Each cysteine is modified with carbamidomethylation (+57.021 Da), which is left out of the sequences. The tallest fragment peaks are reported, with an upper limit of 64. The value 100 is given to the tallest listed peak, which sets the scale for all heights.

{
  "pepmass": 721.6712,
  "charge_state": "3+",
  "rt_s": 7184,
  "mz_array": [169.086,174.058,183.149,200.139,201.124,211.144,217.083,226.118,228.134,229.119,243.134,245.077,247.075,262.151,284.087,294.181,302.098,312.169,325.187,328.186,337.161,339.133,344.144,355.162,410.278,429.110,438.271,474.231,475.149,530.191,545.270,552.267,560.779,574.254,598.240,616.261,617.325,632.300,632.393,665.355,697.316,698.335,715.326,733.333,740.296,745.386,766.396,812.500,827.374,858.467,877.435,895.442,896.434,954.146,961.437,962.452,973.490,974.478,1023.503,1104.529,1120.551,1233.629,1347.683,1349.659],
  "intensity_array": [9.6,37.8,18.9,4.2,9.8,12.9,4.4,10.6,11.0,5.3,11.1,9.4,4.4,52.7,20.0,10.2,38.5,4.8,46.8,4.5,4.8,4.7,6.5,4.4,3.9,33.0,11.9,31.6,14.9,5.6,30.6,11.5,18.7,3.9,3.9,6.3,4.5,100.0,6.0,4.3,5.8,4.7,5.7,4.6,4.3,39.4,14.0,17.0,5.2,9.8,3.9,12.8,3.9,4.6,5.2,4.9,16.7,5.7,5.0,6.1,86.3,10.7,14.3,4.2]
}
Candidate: [+42.0106]-MEGDMPINLPQETLEEFK (99%)
Cleavages seen: 11 of 17 | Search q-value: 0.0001 | Protein match: Calmodulin (GL50803_005333, E2RTT2) | Location: 1-18 | Measured neutral mass: 2161.992 Da | Order not fixed by the main ion series: E2-D4, M5-I7, F17-K18
Assigned peaks: 294.181 (y2) | 552.267 (y4) | 665.355 (y5) | 766.396 (y6) | 895.442 (y7) | 1023.503 (y8) | 1120.551 (y9) | 560.779 (y9++) | 1233.629 (y10) | 617.325 (y10++) | 1347.683 (y11) | 174.058 (b1) | 475.149 (b4) | 877.435 (y7-H2O) | 284.087 (int. EGD-H2O) | 302.098 (int. EGD) | 325.187 (int. PIN) | 355.162 (int. PQE) | 438.271 (int. PINL) | 698.335 (int. PQETLE)

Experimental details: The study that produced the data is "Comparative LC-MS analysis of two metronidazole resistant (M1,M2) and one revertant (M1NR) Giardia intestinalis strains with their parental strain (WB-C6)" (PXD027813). Sample from Giardia lamblia ATCC 50803. Recorded for this sample: material: trophozoite cells; medium: TYI-S-33; strain: WB-C6; genotype: parental, metronidazole sensitive. Digestion of the proteins employed trypsin. These are HCD spectra acquired on Q Exactive Plus.